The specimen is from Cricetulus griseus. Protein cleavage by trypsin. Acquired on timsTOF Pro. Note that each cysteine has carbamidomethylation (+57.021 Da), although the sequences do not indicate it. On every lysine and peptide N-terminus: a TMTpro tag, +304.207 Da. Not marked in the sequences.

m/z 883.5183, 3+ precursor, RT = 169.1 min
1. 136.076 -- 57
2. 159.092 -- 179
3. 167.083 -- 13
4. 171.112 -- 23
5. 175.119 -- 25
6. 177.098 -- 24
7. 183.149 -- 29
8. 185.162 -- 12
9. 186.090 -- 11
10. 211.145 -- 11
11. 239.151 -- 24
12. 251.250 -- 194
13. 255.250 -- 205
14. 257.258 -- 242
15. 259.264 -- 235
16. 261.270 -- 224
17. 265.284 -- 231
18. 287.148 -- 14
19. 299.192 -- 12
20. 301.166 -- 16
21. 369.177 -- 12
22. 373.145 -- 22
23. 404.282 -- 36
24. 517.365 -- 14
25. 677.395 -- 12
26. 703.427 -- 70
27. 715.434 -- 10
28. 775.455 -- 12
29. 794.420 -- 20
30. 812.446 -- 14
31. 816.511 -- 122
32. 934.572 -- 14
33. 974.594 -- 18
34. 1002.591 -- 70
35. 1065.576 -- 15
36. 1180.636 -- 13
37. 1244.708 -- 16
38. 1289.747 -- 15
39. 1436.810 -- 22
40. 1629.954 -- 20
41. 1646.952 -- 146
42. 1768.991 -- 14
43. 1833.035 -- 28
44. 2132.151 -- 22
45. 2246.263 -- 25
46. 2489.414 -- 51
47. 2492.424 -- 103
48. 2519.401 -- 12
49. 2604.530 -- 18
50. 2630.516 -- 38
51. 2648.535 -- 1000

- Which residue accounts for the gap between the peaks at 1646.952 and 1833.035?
  The residue matching the gap of 186.083 is tryptophan (W), residue mass 186.079.

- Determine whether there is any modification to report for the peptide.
  No, there is none to report.

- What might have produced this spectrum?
  VLGELWPLFGGQLTKPER
P(correct): 0.99

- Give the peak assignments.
  175.119 y1
934.572 y5
1289.747 y9
1436.810 y10
775.455 y11++
1646.952 y12
1833.035 y13
2132.151 y16
404.282 b1
517.365 b2
703.427 b4
816.511 b5
1002.591 b6
974.594 a6
2648.535 precursor
159.092 Imm-W

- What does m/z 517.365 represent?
  It is b2 at m/z 517.365: the first 2 residues (VL), charge 1+.